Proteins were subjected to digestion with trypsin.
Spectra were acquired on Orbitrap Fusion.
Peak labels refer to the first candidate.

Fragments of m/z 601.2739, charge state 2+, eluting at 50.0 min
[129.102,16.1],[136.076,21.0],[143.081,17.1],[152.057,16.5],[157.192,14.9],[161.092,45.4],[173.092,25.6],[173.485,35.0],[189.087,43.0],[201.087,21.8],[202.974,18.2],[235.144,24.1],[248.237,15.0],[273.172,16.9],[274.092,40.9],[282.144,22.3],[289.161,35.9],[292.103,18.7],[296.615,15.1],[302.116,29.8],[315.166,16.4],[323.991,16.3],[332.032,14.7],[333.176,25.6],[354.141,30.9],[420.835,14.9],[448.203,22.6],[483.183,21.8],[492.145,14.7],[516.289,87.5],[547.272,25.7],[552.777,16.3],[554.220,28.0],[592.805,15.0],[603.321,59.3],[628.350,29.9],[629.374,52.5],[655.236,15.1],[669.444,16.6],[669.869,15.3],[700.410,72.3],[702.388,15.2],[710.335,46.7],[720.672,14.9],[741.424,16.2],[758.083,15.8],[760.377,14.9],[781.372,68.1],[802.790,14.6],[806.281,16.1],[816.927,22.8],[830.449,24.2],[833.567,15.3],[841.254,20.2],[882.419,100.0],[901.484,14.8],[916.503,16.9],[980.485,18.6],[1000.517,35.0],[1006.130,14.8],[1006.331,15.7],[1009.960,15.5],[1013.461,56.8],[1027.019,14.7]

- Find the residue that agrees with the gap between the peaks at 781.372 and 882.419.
  The two peaks differ by 101.047; this matches threonine (T), residue mass 101.048.

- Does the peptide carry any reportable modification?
  Nope.

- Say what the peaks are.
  {"y3": 333.18, "y4": 448.20, "y5": 547.27, "y6": 710.34, "y7": 781.37, "y8": 882.42, "y9": 1013.46, "b2": 189.09, "y1-H2O": 129.10, "y3-H2O": 315.17, "b3-H2O": 302.12, "a2": 161.09, "imm Y": 136.08}

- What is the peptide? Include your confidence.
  {"TSMTAYVDEGK": "99%"}

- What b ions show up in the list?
  b2.